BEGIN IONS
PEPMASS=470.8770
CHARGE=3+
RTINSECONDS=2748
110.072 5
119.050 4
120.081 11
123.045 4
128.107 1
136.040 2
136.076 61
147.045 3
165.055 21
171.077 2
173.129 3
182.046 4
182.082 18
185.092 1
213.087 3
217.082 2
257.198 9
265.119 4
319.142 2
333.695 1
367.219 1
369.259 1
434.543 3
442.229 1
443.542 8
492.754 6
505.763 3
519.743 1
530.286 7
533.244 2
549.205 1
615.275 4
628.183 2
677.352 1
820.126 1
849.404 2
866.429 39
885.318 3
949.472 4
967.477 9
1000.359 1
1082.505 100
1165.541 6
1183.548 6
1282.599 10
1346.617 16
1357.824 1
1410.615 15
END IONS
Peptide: RARYFGDTDM(+15.99)Y (prob. 90%)
Mods: oxidation on M10
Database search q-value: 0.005
Species: Homo sapiens
Order taken from the database: R1-D7
Ion assignments:
F immonium 120.081
Y immonium 136.076
y(1) 182.082
internal DT 217.082
y(2)-64 265.119
b(3)-17 367.219
b(4)-17 530.286
b(9)-17^2 533.244
b(10)^2 615.275
b(5)-17 677.352
b(7)-17 849.404
b(7) 866.429
b(8)-18 949.472
b(8) 967.477
b(9) 1082.505
b(10)-64 1165.541
p 1410.615

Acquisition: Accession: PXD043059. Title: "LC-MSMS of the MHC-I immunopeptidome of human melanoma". Species: Homo sapiens. Recorded for this sample: extract: MHC class I immunoprecipitated peptides. Which protease was used? None; the peptides were measured undigested. Measured on orbitrap.